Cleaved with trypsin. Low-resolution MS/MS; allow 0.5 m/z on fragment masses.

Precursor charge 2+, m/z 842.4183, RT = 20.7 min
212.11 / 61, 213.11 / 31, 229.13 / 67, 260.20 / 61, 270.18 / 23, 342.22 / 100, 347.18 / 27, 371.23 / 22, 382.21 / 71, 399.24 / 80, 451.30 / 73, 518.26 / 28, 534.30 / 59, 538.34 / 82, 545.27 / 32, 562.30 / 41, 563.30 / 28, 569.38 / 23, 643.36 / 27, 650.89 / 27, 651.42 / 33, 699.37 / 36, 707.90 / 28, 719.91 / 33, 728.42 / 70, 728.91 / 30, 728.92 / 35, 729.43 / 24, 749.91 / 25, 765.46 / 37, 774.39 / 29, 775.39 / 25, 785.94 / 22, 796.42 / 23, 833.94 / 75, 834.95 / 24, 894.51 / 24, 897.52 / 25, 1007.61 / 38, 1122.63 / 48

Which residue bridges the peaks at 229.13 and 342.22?
That is a gap of 113.09, so it matches leucine or isoleucine (L/I) (residue mass 113.08).

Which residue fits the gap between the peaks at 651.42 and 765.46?
Here the gap is 114.04, a match for asparagine (N) with its residue mass of 114.04.

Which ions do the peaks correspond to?
* 451.30 = y3
* 538.34 = y4
* 651.42 = y5
* 765.46 = y6
* 894.51 = y7
* 1007.61 = y8
* 1122.63 = y9
* 643.36 = y10++
* 728.42 = y12++
* 229.13 = b2
* 342.22 = b3
* 399.24 = b4
* 562.30 = b5
* 212.11 = b2-NH3
* 382.21 = b4-NH3
* 545.27 = b5-NH3
* 371.23 = a4
* 534.30 = a5

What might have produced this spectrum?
{"NNIGYDLENLSLYR": "secure"}